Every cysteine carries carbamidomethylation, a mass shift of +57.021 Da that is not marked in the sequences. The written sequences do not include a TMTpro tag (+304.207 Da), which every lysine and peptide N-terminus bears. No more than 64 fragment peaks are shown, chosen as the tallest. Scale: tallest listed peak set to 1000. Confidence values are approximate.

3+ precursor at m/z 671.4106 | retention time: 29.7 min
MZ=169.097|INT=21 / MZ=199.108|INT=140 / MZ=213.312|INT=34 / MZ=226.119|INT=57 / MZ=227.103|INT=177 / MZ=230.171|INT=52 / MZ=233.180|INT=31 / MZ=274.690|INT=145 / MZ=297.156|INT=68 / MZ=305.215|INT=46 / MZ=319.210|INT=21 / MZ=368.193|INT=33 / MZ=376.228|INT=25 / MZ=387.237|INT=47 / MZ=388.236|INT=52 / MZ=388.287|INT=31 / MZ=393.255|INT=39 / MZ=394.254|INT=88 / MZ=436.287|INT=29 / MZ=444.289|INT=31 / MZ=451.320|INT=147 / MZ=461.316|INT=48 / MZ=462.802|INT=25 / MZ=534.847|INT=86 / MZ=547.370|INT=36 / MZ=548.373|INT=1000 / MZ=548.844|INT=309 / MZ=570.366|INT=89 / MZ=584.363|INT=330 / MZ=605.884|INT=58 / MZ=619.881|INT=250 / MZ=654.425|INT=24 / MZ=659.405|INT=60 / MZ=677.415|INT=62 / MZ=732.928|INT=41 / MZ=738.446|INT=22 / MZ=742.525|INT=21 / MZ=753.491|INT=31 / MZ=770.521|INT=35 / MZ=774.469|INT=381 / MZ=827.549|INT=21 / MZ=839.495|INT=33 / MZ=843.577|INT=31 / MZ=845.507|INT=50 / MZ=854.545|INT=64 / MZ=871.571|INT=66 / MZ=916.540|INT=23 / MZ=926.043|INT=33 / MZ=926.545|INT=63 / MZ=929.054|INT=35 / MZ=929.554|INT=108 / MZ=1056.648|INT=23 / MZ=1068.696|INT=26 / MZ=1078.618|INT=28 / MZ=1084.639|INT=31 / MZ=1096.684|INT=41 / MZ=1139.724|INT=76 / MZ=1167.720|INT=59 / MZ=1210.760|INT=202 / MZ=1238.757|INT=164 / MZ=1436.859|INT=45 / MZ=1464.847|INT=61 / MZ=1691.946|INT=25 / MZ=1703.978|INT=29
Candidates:
#1 RPLVTPQAAPEPK (99%)
Chemical formula: C79[13C]14H156N20[15N]4O24
Calculated mass: 2011.2075 Da
Precursor error: +1.2 ppm
Matched intensity: 78%
Bonds covered: 9 of 12
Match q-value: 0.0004
Protein match: Zinc fingers and homeoboxes protein 2 (ZHX2, Q9Y6X8)
Protein positions: 407-419
Observed mass: 2011.210 Da
Order not fixed by the main ion series: P2-V4, P6-Q7
Identified fragments: 548.373 (y2), 774.469 (y4), 584.363 (b8++), 548.844 (b7++), 619.881 (b9++), 1210.760 (a9), 227.103 (PE internal), 1238.757 (b9), 451.320 (y1), 274.690 (y2++), 199.108 (TP internal), 1139.724 (a8), 297.156 (PQA internal), 871.571 (b5), 854.545 (b5-NH3), 677.415 (y3), 1464.847 (b11), 659.405 (y3-H2O), 1167.720 (b8), 226.119 (PQ internal), 845.507 (y5), 461.316 (b1), 305.215 (intact tag), 1436.859 (a11), 1096.684 (b7), 732.928 (b11++), 770.521 (b4), 368.193 (PQAA internal), 753.491 (b4-NH3), 843.577 (a5), 436.287 (b5++), 654.425 (b3-NH3), 916.540 (y6), 742.525 (a4), 169.097 (AP internal)

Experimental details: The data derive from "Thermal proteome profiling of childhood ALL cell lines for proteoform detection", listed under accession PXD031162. This one is from Homo sapiens. Sample details: material: cells; health: childhood B cell precursor acute lymphoblastic leukemia; extract: soluble protein after heat treatment; fraction: 56. Digestion of the proteins employed trypsin. Instrument used: Q Exactive HF. Fragmentation used: HCD.